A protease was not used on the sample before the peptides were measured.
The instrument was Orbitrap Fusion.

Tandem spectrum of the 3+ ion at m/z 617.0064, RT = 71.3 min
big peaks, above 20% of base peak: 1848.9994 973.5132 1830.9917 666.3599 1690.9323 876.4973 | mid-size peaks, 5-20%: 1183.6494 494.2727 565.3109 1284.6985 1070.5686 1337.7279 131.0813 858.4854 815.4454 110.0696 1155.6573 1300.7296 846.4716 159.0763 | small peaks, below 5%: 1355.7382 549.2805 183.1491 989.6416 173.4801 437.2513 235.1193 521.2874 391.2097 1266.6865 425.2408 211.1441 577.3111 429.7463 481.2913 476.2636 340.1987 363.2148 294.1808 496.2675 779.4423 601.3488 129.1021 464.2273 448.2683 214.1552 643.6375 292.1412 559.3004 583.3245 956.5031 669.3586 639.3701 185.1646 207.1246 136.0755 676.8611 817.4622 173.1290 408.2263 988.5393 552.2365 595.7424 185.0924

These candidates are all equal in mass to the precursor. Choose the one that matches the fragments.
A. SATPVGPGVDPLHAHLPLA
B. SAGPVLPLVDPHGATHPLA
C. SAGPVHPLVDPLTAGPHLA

C, which is SAGPVHPLVDPLTAGPHLA.

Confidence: almost certain
What each peak is: [(340.1987, "y3"), (437.2513, "y4"), (494.2727, "y5"), (565.3109, "y6"), (666.3599, "y7"), (779.4423, "y8"), (876.4973, "y9"), (496.2675, "y10(2+)"), (1300.7296, "y13"), (817.4622, "y16(2+)"), (1690.9323, "y17"), (159.0763, "b2"), (549.2805, "b6"), (858.4854, "b9"), (429.7463, "b9(2+)"), (973.5132, "b10"), (1070.5686, "b11"), (1183.6494, "b12"), (1284.6985, "b13"), (1355.7382, "b14"), (583.3245, "b12-H2O(2+)"), (1266.6865, "b13-H2O"), (1337.7279, "b14-H2O"), (131.0813, "a2"), (521.2874, "a6"), (1155.6573, "a12"), (1848.9994, "precursor"), (183.1491, "internal PL-CO"), (207.1246, "internal HP-CO"), (211.1441, "internal PL"), (235.1193, "internal HP"), (292.1412, "internal GPH"), (391.2097, "internal GPVH"), (425.2408, "internal PLVD"), (110.0696, "immonium H")]